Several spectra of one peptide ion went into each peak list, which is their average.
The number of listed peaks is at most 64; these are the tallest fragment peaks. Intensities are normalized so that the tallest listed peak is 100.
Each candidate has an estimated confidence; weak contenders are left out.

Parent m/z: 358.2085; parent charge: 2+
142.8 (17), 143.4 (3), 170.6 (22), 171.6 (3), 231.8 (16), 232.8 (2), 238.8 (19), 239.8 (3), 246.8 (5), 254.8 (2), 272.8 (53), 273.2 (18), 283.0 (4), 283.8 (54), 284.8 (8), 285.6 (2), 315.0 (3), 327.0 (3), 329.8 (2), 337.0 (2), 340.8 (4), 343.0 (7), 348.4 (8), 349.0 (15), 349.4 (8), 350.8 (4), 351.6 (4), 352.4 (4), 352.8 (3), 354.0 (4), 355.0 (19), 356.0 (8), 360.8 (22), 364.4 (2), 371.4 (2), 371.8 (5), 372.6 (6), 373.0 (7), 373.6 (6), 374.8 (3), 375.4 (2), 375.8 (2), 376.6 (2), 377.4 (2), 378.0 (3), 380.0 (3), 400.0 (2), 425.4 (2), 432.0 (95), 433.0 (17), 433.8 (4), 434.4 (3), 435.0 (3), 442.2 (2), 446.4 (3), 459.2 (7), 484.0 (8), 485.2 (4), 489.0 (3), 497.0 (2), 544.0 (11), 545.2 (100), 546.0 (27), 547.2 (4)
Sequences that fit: {"GLIAEGR": 0.90}
Molecular formula: C30H54N10O10
Theoretical neutral mass: 714.4024 Da
Intensity explained: 60%
Bonds covered: 4 of 6
Annotation: {"142.8": "a2+", "231.8": "y2+", "272.8": "y5++", "283.8": "b3+", "337.0": "b4-H2O+", "349.0": "parent-H2O++", "355.0": "b4+", "360.8": "y3+", "432.0": "y4+", "433.0": "y4+ M+1", "484.0": "b5+", "545.2": "y5+"}

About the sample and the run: The sample material stems from Danio rerio. Fragmentation mode: CID. Fragment m/z values are accurate only to about 0.5.